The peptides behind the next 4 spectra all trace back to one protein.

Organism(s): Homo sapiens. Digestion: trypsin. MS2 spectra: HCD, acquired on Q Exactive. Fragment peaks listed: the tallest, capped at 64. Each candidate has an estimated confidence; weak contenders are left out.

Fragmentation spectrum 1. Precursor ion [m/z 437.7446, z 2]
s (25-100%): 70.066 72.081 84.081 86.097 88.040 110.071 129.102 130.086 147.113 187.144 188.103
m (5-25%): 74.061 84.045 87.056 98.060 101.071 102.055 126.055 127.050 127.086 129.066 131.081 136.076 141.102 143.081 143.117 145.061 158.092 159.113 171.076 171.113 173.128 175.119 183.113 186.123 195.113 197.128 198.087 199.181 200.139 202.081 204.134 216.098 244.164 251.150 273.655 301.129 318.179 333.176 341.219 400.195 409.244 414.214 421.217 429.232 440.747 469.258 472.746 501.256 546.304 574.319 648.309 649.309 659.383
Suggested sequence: NTLHYVK (confidence 95%)
Peak assignments:
  72.081 Imm-V
  74.061 Imm-T
  84.081 Imm-K-NH3
  86.097 Imm-L/I
  87.056 a1
  110.071 Imm-H
  129.102 y1-H2O
  130.086 y1-NH3
  136.076 Imm-Y
  147.113 y1
  188.103 a2
  198.087 b2-H2O
  216.098 b2
  273.655 y4 2+
  400.195 int. HYV
  409.244 y3
  414.214 int. LHY
  429.232 p-NH3 2+
  546.304 y4
  659.383 y5

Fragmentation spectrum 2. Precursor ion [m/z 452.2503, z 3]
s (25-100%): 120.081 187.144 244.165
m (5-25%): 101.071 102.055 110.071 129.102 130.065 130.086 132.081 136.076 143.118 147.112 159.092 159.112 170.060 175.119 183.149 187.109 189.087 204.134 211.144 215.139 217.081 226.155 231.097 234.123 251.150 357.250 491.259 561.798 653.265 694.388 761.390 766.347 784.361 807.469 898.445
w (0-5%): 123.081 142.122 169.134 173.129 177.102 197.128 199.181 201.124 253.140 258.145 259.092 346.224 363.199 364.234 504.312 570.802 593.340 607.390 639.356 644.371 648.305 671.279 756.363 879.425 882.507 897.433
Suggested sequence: TLEEFQHLLPK (confidence 99%)
Peak assignments:
  101.071 Imm-Q
  102.055 Imm-E
  110.071 Imm-H
  120.081 Imm-F
  129.102 y1-H2O
  130.086 y1-NH3
  147.112 y1
  183.149 int. LP-CO
  187.144 a2
  197.128 b2-H2O
  211.144 int. LP
  215.139 b2
  226.155 y2-H2O
  231.097 int. EE-CO
  244.165 y2
  251.150 int. HL
  259.092 int. EE
  357.250 y3
  364.234 int. HLL
  561.798 y9-H2O 2+
  570.802 y9 2+
  607.390 y5

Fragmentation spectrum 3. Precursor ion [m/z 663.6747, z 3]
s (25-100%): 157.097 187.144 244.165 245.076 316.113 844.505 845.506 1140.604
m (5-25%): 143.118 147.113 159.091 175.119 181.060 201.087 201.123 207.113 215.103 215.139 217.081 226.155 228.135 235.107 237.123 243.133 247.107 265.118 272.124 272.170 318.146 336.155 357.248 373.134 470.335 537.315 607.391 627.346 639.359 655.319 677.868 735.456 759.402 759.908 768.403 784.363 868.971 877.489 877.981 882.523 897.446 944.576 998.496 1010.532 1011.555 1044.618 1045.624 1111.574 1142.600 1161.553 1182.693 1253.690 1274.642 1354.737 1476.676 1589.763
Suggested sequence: GVDEAYTLEEFQHLLPK (confidence 99%)
Peak assignments:
  147.113 y1
  157.097 b2
  226.155 y2-H2O
  244.165 y2
  272.124 b3
  316.113 int. DEA
  318.146 int. AYT-H2O
  336.155 int. AYT
  357.248 y3
  470.335 y4
  607.391 y5
  627.346 y10 2+
  677.868 y11 2+
  735.456 y6
  759.402 y12 2+
  759.908 y12 2+ isotope
  882.523 y7
  1011.555 y8
  1140.604 y9
  1253.690 y10
  1354.737 y11

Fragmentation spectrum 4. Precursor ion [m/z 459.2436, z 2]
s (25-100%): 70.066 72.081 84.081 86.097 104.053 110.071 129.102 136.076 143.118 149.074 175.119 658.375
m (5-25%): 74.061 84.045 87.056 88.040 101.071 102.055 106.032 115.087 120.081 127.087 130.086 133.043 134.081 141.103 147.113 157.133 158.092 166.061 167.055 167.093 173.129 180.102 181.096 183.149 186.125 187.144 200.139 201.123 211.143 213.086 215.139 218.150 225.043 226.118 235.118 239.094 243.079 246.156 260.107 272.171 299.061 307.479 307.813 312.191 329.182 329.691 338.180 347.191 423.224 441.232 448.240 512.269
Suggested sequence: MQPLTEAK (confidence 99%)
Peak assignments:
  70.066 Imm-P
  74.061 Imm-T
  84.045 Imm-E-H2O
  84.081 Imm-K-NH3
  86.097 Imm-L/I
  101.071 Imm-Q
  102.055 Imm-E
  104.053 Imm-M
  129.102 y1-H2O
  130.086 y1-NH3
  147.113 y1
  200.139 y2-H2O
  201.123 y2-NH3
  218.150 y2
  243.079 b2-NH3
  260.107 b2
  312.191 int. PLT
  329.182 y3-H2O
  329.691 y6 2+
  347.191 y3
  441.232 int. PLTE
  448.240 y4
  512.269 int. PLTEA
  658.375 y6

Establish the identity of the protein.
Xaa-Pro aminopeptidase 3 (XPNPEP3, Q9NQH7).

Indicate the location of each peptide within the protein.
GVDEAYTLEEFQHLLPK (178-194), TLEEFQHLLPK (184-194), MQPLTEAK (219-226), NTLHYVK (311-317).

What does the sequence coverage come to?
Coverage by residue: 32 of 507 (6%).